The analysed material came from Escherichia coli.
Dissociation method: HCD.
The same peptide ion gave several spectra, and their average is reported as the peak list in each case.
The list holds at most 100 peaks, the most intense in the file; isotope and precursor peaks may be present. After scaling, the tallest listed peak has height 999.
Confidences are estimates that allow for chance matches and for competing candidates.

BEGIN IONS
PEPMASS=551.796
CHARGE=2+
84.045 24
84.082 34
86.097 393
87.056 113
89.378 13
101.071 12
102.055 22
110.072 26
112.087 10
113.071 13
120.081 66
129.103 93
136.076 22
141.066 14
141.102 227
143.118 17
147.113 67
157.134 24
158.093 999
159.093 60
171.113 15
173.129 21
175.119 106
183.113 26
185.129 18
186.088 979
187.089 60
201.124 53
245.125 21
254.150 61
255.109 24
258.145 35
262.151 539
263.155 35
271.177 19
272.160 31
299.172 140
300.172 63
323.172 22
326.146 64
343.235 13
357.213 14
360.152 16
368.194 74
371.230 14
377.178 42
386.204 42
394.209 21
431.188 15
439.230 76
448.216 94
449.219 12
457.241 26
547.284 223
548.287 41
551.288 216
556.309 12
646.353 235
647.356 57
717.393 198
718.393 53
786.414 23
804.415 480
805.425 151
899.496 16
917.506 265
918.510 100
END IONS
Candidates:
* [Carbamidomethyl]-GALSAVVADSR	confident
Modified residues: carbamidomethylation on the N-terminus | Molecular formula: C45H79N15O17 | Share of listed intensity explained: 86% | Cleavages seen: 9 of 10 | Source protein: Large ribosomal subunit protein uL10 (rplJ, P0A7J3) | Organism: Escherichia coli
Identified fragments: 175.119 y1, 262.151 y2, 377.178 y3, 448.216 y4, 547.284 y5, 646.353 y6, 717.393 y7, 804.415 y8, 917.506 y9, 186.088 b2, 299.172 b3, 386.204 b4, 457.241 b5, 556.309 b6, 245.125 y2-NH3, 360.152 y3-NH3, 431.188 y4-NH3, 786.414 y8-H2O, 899.496 y9-H2O, 368.194 b4-H2O, 439.230 b5-H2O, 87.056 a1, 158.093 a2, 271.177 a3, 143.118 int AV-CO, 157.134 int AL-CO, 171.113 int AV, 173.129 int LS-CO, 183.113 int LS-H2O, 185.129 int AL, 201.124 int LS, 254.150 int ALS-H2O, 258.145 int SAV, 272.160 int ALS, 357.213 int SAVV, 371.230 int LSAV, 86.097 L/I immonium, 112.087 R-NH3 immonium, 159.093 a2 13C, 187.089 b2 13C, 263.155 y2 13C, 300.172 b3 13C, 449.219 y4 13C, 548.287 y5 13C, 647.356 y6 13C, 718.393 y7 13C, 805.425 y8 13C, 918.510 y9 13C